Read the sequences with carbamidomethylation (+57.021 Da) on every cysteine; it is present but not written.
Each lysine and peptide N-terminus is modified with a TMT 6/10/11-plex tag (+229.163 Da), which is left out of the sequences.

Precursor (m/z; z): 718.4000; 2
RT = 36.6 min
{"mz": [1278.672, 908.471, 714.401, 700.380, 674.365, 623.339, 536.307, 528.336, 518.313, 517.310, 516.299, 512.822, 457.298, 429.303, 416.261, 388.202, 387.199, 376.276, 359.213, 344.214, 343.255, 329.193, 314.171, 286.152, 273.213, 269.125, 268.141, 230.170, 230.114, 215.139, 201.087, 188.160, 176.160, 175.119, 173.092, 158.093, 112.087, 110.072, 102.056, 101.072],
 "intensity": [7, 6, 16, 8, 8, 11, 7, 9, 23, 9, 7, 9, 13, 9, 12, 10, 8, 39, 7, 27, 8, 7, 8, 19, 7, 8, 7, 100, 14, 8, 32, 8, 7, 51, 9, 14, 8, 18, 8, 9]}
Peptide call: NLAGEVSCK
Confidence: fairly confident, 90%
Close rivals: none
Chemical formula: C55[13C]8H108N14[15N]2O19S | Precursor mass error: -3.6 ppm | Bonds covered: 7 of 8 | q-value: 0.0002 | Measured neutral mass: 1434.785 Da | Stretches of unproven order: G4-E5
Matched peaks:
102.056  Imm-E
230.170  whole tag
344.214  b1
376.276  y1
429.303  a2
457.298  b2
528.336  b3
536.307  y2
623.339  y3
714.401  b5
908.471  y6

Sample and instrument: The sample derives from Mus musculus. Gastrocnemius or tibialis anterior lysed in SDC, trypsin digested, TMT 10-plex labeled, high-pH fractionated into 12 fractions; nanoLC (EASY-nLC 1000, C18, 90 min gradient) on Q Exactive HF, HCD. Conditions of this sample: material: skeletal muscle. Protein cleavage by trypsin. The experiment used Q Exactive HF as its mass spectrometer.